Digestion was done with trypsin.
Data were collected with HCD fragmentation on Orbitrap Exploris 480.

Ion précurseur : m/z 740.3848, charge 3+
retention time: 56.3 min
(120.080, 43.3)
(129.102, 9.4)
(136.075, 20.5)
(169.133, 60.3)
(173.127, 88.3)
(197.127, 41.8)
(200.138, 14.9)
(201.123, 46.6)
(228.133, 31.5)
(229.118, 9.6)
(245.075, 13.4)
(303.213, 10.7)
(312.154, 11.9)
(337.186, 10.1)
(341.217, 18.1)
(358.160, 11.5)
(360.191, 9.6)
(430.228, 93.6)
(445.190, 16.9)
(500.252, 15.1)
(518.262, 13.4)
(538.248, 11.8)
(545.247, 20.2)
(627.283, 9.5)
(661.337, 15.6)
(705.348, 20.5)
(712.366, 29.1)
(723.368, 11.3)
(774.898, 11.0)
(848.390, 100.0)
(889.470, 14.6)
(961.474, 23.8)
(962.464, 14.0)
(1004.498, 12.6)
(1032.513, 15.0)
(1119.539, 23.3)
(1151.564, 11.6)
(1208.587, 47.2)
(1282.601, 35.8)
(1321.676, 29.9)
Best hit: SLEDIINILGFDALSEADRK
Estimated confidence: almost certain, 99%
Mods: none
Molecular formula: C97H159N25O34
Error: -7.0 ppm
Bonds covered: 10 of 19
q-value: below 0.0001
Observed mass: 2218.133 Da
Order not shown by the fragments: S1-L2, E3-D4, N7-I8, A13-L14, S15-D18, R19-K20
Identified fragments:
(120.080, 43.3) (imm. F)
(129.102, 9.4) (y1-H2O)
(136.075, 20.5) (?)
(169.133, 60.3) (?)
(173.127, 88.3) (a2)
(197.127, 41.8) (?)
(200.138, 14.9) (?)
(201.123, 46.6) (b2)
(228.133, 31.5) (?)
(229.118, 9.6) (?)
(245.075, 13.4) (?)
(303.213, 10.7) (y2)
(312.154, 11.9) (b3-H2O)
(337.186, 10.1) (?)
(341.217, 18.1) (int(IIN))
(358.160, 11.5) (int(LED))
(360.191, 9.6) (?)
(430.228, 93.6) (?)
(445.190, 16.9) (b4)
(500.252, 15.1) (?)
(518.262, 13.4) (?)
(538.248, 11.8) (?)
(545.247, 20.2) (?)
(627.283, 9.5) (?)
(661.337, 15.6) (y12++)
(705.348, 20.5) (y6)
(712.366, 29.1) (?)
(723.368, 11.3) (?)
(774.898, 11.0) (y14++)
(848.390, 100.0) (?)
(889.470, 14.6) (y8)
(961.474, 23.8) (?)
(962.464, 14.0) (?)
(1004.498, 12.6) (y9)
(1032.513, 15.0) (?)
(1119.539, 23.3) (?)
(1151.564, 11.6) (y10)
(1208.587, 47.2) (y11)
(1282.601, 35.8) (?)
(1321.676, 29.9) (y12)